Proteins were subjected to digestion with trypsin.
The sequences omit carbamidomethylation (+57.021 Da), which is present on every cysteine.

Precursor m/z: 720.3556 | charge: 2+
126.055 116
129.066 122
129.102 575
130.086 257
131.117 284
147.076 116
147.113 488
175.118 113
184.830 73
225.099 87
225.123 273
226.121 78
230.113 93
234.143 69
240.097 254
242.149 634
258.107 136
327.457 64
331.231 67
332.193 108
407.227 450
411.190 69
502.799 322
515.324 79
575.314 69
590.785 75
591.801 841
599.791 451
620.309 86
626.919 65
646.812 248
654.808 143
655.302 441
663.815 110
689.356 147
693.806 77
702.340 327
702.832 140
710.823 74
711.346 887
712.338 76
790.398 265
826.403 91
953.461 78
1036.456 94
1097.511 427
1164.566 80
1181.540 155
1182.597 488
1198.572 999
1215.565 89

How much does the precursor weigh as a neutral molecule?
The calculation (m/z − 1.00728) × 2 returns 1438.697 Da.

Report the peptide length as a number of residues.
13 amino acid residues.

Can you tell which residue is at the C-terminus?
Lysine, i.e. K.

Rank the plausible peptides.
IQTGSYTNKDGQK
Match probability: 0.90

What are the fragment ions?
129.102 y1-H2O | 130.086 y1-NH3 | 147.113 y1 | 225.123 b2-NH3 | 230.113 int(QT) | 242.149 b2 | 332.193 y3 | 575.314 y5 | 590.785 y11-H2O++ | 599.791 y11++ | 654.808 y12-H2O++ | 655.302 y12-NH3++ | 663.815 y12++ | 689.356 y6 | 711.346 parent-H2O++ | 790.398 y7 | 953.461 y8 | 1097.511 y10 | 1181.540 y11-NH3 | 1198.572 y11

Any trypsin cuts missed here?
1 in total, after K9.

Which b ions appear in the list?
b2.

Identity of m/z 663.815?
You are looking at y12++ at m/z 663.815, which corresponds to the last 12 residues (QTGSYTNKDGQK), charge 2+.

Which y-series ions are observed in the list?
y1, y3, y5, y6, y7, y8, y10, y11 and y12.